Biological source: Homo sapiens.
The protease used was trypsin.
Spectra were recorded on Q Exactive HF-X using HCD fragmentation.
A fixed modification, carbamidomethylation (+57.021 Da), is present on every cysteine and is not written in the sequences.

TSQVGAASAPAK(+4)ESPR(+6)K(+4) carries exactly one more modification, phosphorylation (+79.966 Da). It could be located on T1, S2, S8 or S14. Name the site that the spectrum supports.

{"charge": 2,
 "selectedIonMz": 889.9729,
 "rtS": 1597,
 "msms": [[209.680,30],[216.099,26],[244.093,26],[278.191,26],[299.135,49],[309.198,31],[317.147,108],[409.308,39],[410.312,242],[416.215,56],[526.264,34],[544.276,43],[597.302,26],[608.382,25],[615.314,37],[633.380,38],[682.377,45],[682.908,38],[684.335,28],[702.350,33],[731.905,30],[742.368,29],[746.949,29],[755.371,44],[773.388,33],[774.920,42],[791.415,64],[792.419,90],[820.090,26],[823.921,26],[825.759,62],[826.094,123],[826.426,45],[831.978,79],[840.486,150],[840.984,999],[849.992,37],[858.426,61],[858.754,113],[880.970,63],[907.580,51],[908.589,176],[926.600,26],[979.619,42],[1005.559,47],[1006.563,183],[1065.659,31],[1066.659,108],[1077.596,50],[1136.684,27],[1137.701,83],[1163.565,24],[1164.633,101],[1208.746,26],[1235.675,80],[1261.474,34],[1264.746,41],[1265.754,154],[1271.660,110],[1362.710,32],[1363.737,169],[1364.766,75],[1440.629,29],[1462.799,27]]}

The signal assigned to b8 at 702.350, y8 at 1006.563 and y9 at 1077.596 is compatible with S14 and not with S8. b3 at 317.147, y8 at 1006.563 and y13 at 1363.737 will fit S14 but will not fit S2. Ion evidence (b3 at 317.147, y8 at 1006.563 and y13 at 1363.737) fits S14, not T1. site: S14 | peptide: TSQVGAASAPAK(+4)ES(ph)PR(+6)K(+4).

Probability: 99%
Marked peaks: p-H3PO4 2+ = 840.984; y3 = 410.312; y8 = 1006.563; y8-H3PO4 = 908.589; y13 = 1363.737; y13-H3PO4 = 1265.754; b14-H3PO4 = 1271.660; b3 = 317.147; y10-H3PO4 = 1066.659; y10 = 1164.633; y11-H3PO4 = 1137.701; y11 = 1235.675; p-H2O 2+ = 880.970; b4 = 416.215; y9 = 1077.596; b3-H2O = 299.135; y13 2+ = 682.377; b9-H2O = 755.371; b6 = 544.276; y9-H3PO4 = 979.619; y13-H3PO4 2+ = 633.380; y14-H3PO4 2+ = 682.908; b7 = 615.314; b6-H2O = 526.264; b8 = 702.350; b9 = 773.388; y14 2+ = 731.905; y15-H3PO4 2+ = 746.949; b8-H2O = 684.335; y14 = 1462.799; y12-H3PO4 = 1208.746; b7-H2O = 597.302; internal SQ = 216.099; y5-H3PO4 = 608.382